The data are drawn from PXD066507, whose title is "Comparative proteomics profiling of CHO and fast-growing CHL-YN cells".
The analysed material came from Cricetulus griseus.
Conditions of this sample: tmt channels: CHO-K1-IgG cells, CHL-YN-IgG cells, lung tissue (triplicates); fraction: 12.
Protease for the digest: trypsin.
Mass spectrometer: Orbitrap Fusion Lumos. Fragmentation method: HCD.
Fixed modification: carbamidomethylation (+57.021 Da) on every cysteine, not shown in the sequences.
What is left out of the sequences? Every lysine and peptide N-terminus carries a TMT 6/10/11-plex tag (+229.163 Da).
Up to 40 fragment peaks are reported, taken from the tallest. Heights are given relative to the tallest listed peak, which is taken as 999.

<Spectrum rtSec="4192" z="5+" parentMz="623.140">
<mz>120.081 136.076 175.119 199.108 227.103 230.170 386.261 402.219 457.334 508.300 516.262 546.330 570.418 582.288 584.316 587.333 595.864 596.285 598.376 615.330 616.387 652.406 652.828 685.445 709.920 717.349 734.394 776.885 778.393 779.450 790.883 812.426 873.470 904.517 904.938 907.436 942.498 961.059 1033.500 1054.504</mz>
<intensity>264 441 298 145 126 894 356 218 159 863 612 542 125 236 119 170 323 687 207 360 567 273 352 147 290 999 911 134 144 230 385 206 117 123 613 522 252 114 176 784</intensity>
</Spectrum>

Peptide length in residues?
The peptide has 22 residues.

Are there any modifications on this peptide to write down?
No, nothing to report.

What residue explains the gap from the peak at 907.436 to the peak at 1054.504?
The separation is 147.068, consistent with phenylalanine (F) at residue mass 147.068.

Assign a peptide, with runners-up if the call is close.
GDNVYEFHLEFLDLVKPEPVHR
Posterior probability: 99%
Other possibilities: nothing close

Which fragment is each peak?
175.119 is y1, 508.300 is y4, 734.394 is y6, 546.330 is y7(2+), 595.864 is y8(2+), 652.406 is y9(2+), 709.920 is y10(2+), 904.517 is y13(2+), 961.059 is y14(2+), 942.498 is y21(3+), 402.219 is b2, 516.262 is b3, 615.330 is b4, 778.393 is b5, 907.436 is b6, 1054.504 is b7, 596.285 is b8(2+), 652.828 is b9(2+), 717.349 is b10(2+), 790.883 is b11(2+), 904.938 is b13(2+), 587.333 is a4, 199.108 is internal PE-CO, 227.103 is internal PE, 457.334 is internal VK, 570.418 is internal LVK, 685.445 is internal DLVK, 120.081 is imm F, 136.076 is imm Y, 230.170 is whole tag

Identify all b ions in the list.
b2, b3, b4, b5, b6, b7, b8, b9, b10, b11 and b13.

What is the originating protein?
Very-long-chain (3R)-3-hydroxyacyl-CoA dehydratase (I79_014752, G3HUX9), residues 60 to 81; number of other genes with the same peptide: 1.

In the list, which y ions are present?
y1, y4, y6, y7, y8, y9, y10, y13, y14 and y21.

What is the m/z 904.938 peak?
m/z 904.938, ion b13(2+), the first 13 residues (GDNVYEFHLEFLD), charge 2+.